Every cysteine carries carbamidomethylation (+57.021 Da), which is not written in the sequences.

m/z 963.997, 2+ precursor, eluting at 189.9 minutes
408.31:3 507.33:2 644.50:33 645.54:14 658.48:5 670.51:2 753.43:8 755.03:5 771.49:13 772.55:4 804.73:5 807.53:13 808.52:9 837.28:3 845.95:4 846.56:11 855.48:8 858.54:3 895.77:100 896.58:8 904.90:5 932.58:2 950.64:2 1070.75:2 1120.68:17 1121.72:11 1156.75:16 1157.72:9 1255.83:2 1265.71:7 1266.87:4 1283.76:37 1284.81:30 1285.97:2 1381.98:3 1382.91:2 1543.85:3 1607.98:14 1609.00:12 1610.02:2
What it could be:
  ATLVCLISDFYPGAVTVT (fairly high, 90%)
Mods: only the fixed ones
Calculated mass: 1925.9809 Da
Intensity explained: 60%
Observed mass: 1925.979 Da
Cleavage: one end was not made by the enzyme
Order not fixed by the main ion series: A1-L6, D9-F10, P12-V15, T16-T18
Fragment matches: 644.50 is y7 | 645.54 is y7 13C | 658.48 is b6 | 753.43 is b7-18 | 771.49 is b7 | 772.55 is b7 13C | 807.53 is y8 | 808.52 is y8 13C | 858.54 is b8 | 1120.68 is b10 | 1121.72 is b10 13C | 1156.75 is y11 | 1157.72 is y11 13C | 1255.83 is a11 | 1265.71 is b11-18 | 1266.87 is b11-18 13C | 1283.76 is b11 | 1284.81 is b11 13C | 1607.98 is b15 | 1609.00 is b15 13C

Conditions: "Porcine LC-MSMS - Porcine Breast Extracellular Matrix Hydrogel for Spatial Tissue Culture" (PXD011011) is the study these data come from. The sample originates from Sus scrofa domesticus. Breast fatty tissue homogenised, defatted, decellularised with Triton X-100 or CHAPSO plus lipase, lyophilised; ECM proteins extracted with NaCl and urea/thiourea gradient, pooled, dialysed; LC-MS/MS on LTQ Orbitrap Elite. Conditions of this sample: material: decellularized breast fatty tissue extracellular matrix. Proteolysis was carried out with trypsin. Note that the instrument was LTQ Orbitrap Elite. The fragment scans are low resolution (about ±0.5 m/z).